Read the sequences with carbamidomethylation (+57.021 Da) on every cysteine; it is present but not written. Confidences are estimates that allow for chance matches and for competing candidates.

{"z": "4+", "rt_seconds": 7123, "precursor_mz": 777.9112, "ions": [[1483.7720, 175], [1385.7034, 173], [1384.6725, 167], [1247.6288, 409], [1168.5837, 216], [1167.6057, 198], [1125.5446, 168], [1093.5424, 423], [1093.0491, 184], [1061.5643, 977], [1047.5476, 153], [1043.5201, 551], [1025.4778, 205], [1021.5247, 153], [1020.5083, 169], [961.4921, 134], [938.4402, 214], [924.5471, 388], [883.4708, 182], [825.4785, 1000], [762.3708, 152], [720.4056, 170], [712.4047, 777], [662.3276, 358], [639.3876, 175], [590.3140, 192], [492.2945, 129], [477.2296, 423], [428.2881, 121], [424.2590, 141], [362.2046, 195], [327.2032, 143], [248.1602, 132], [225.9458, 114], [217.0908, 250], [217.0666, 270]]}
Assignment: SVSKPVNLVVSSADEIVHWPFQVIDNTK - 90%
Modified residues: none | Theoretical neutral mass: 3107.6291 Da | Precursor mass error: -4.3 ppm | Cleavages seen: 11 of 27 | Protein match: Cell shape-determining protein MreC (mreC, A0AAX1K1D3) | Protein positions: 36-63 | Taxon: Streptococcus mutans | Precursor neutral mass: 3107.616 Da | Residues whose order the peaks leave open: S1-N7, S11-I16, V17-H18, P20-V23, T27-K28
Matched peaks: 248.16 y2, 327.20 internal VNL, 362.20 y3, 477.23 y4, 590.31 y5, 712.40 b7, 825.48 b8, 924.55 b9, 1043.52 y18²⁺, 1061.56 y9, 1093.05 y19²⁺, 1093.54 y19²⁺ isotope, 1247.63 y10, 1483.77 y12

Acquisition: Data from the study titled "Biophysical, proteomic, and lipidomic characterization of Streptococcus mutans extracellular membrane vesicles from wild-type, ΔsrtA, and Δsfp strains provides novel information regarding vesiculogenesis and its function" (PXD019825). Source species: Streptococcus mutans serotype C. Sample details: material: cytoplasmic membrane; medium: Terleckyj defined medium; genotype: srtA deletion. Cleavage enzyme: trypsin. The mass spectrometer used for acquisition was Q Exactive HF.